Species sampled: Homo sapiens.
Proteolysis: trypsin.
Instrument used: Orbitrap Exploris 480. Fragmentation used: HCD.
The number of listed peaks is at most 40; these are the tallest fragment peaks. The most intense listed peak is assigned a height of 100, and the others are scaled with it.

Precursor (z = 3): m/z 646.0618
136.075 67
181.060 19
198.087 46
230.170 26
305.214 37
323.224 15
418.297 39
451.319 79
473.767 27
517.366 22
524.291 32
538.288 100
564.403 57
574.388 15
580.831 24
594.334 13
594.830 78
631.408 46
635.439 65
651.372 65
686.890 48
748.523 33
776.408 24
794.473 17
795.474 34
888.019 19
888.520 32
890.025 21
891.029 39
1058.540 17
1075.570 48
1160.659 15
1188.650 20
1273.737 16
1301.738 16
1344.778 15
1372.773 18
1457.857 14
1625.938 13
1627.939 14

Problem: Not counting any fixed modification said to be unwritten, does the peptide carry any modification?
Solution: Yes, report a TMTpro tag on the N-terminus and a TMTpro tag on K11.

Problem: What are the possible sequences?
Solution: (+304.21)-RQVEEEILALK(+304.21) (99%)

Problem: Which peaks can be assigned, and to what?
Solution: 451.319 (y1 +K(+304.21)), 564.403 (y2 +L), 635.439 (y3 +A), 748.523 (y4 +L), 473.767 (b5²⁺), 1075.570 (b6 +E), 538.288 (b6²⁺), 1188.650 (b7 +I), 594.830 (b7²⁺), 1301.738 (b8 +L), 651.372 (b8²⁺), 1372.773 (b9 +A), 686.890 (b9²⁺), 1457.857 (y10-H2O), 1058.540 (b6-NH3), 1160.659 (a7), 1273.737 (a8), 1344.778 (a9), 305.214 (whole tag)

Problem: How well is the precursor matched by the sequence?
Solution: theoretical_mz=646.0623; error=-0.7 ppm.